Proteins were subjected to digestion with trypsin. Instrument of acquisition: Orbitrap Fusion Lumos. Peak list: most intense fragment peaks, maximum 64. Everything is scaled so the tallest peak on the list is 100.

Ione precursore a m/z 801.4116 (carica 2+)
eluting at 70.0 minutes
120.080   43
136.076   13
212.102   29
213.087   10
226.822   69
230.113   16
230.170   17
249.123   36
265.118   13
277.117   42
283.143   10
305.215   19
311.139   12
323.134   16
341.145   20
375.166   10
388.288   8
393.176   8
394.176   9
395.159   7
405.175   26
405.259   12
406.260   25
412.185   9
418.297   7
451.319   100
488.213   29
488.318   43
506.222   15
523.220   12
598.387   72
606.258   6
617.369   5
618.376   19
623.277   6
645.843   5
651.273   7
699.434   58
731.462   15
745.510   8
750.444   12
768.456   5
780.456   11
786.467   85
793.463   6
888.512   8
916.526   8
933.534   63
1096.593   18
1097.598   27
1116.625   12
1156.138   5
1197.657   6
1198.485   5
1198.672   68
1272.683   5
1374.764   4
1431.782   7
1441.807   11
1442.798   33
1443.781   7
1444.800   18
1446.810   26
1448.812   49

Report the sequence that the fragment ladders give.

The neutral mass calculated from the precursor m/z 801.4116 and charge 2+ is 1600.809 Da.

y ions read from the C-terminal end; the starting point is water plus a proton (19.018):
y1 451.319: +432.301 = K(+304.21)
y2 598.387: +147.068 = F
y3 699.434: +101.047 = T
y4 786.467: +87.033 = S
y5 933.534: +147.067 = F
y6 1096.593: +163.059 = Y
Delta mass, final y ion to intact peptide (MH+): 505.22 = a gap that this step does not resolve

b series, N-terminal end first, starting from the mass of a proton (1.007):
b2 277.117: +276.110 = a gap consistent with E + F
b3 405.175: +128.058 = Q
b4 506.222: +101.047 = T

So far the sequence reads <gap 276.110>QTYFSTFK(+304.21), with masses in place of the unread parts.

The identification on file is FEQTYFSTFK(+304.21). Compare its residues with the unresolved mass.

276.110: FE, 276.111 by calculation
The whole peptide comes to 1600.810 Da, against 1600.809 measured.

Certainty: 0.99
Peak annotations: 120.080 is imm. F | 136.076 is imm. Y | 212.102 is internal QT-H2O | 230.113 is internal QT | 249.123 is a2 | 265.118 is internal TY | 277.117 is b2 | 283.143 is internal YF-CO | 305.215 is cleaved tag | 311.139 is internal YF | 375.166 is internal QTY-H2O | 393.176 is internal QTY | 394.176 is internal TYF-H2O | 405.175 is b3 | 412.185 is internal TYF | 451.319 is y1 | 488.213 is b4-H2O | 506.222 is b4 | 598.387 is y2 | 651.273 is b5-H2O | 699.434 is y3 | 768.456 is y4-H2O | 786.467 is y4 | 933.534 is y5 | 1096.593 is y6